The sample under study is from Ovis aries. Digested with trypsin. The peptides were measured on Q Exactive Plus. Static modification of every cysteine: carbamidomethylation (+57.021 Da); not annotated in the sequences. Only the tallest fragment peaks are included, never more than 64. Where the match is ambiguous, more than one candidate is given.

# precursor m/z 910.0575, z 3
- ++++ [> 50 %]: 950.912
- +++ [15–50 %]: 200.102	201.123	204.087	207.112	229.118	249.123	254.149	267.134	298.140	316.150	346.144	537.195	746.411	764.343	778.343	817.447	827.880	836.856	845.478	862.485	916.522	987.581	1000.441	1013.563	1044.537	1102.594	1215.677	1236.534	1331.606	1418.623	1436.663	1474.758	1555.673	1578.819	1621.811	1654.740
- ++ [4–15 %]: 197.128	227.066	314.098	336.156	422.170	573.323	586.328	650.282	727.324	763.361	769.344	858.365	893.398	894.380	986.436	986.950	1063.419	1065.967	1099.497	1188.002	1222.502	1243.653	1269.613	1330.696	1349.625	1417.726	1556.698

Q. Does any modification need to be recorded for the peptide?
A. No modification to report.

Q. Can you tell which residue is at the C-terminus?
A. Threonine, T.

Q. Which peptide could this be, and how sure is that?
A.
#1 IDSLMENDREQSHVMDVMEDSFT: high

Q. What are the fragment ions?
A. y2+ at 267.134 | b2+ at 229.118 | b3+ at 316.150 | b12+ at 1418.623 | b13+ at 1555.673 | b13++ at 778.343 | b14+ at 1654.740 | b14++ at 827.880 | b15++ at 893.398 | b16++ at 950.912 | b17++ at 1000.441 | b18++ at 1065.967 | b20++ at 1188.002 | y2-H2O+ at 249.123 | y3-H2O+ at 336.156 | b3-H2O+ at 298.140 | b13-H2O++ at 769.344 | b21-H2O++ at 1222.502 | a2+ at 201.123 | internal VMD at 346.144

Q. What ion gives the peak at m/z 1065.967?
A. Peak m/z 1065.967 -> b18++: the first 18 residues (IDSLMENDREQSHVMDVM), charge 2+.

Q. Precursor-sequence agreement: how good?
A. The deviation from the calculated m/z of 910.0560 is +1.6 ppm.

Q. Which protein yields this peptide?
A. Uncharacterized protein (LOC101113728, A0AC11ESM5), residues 284 to 306 (not unique: other genes encoding it, 1).

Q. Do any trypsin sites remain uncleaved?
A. It contains 1, located after R9.